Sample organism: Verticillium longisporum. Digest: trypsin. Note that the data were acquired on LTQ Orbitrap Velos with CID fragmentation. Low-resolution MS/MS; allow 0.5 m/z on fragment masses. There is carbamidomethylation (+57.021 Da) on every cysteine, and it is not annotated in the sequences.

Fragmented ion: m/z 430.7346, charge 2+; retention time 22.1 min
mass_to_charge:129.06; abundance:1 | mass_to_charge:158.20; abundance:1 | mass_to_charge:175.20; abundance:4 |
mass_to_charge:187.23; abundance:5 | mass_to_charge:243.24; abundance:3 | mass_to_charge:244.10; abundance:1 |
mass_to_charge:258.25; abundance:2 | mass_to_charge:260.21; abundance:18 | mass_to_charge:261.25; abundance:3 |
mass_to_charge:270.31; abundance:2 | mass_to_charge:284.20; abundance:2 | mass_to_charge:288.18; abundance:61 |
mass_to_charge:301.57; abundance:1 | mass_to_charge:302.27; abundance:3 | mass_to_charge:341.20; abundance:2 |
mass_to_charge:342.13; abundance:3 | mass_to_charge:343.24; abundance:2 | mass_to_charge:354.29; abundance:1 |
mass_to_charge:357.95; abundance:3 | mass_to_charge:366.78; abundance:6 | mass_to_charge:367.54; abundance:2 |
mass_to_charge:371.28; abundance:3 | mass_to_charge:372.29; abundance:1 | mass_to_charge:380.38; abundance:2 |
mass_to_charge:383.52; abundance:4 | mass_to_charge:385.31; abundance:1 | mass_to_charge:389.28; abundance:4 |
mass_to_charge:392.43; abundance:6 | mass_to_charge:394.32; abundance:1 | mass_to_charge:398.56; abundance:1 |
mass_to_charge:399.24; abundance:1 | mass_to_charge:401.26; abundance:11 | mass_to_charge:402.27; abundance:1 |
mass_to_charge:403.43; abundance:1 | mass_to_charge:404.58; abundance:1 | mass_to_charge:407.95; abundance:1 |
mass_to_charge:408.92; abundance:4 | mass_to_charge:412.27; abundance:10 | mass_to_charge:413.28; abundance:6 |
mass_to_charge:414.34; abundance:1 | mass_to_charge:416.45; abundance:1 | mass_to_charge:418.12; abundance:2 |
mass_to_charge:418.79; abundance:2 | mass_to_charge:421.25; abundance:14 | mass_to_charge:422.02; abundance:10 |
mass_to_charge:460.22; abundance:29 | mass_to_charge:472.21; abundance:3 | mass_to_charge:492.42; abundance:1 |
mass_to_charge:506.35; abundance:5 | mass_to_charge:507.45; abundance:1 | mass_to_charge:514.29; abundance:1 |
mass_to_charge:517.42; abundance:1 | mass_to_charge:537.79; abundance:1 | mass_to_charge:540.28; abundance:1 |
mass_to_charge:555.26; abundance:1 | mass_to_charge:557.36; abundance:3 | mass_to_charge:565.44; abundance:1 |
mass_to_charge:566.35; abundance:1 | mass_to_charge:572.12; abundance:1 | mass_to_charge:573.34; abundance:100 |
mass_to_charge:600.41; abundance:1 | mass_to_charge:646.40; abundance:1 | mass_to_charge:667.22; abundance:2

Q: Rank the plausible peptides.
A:
#1 TWLAQNK (high)

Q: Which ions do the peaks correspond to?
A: y3+ = 389.28 | y4+ = 460.22 | y5+ = 573.34 | b2+ = 288.18 | b3+ = 401.26 | b4+ = 472.21 | y2-H2O+ = 243.24 | y3-H2O+ = 371.28 | a2+ = 260.21 | p-H2O++ = 421.25 | b3+ isotope = 402.27

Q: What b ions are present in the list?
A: b2, b3 and b4.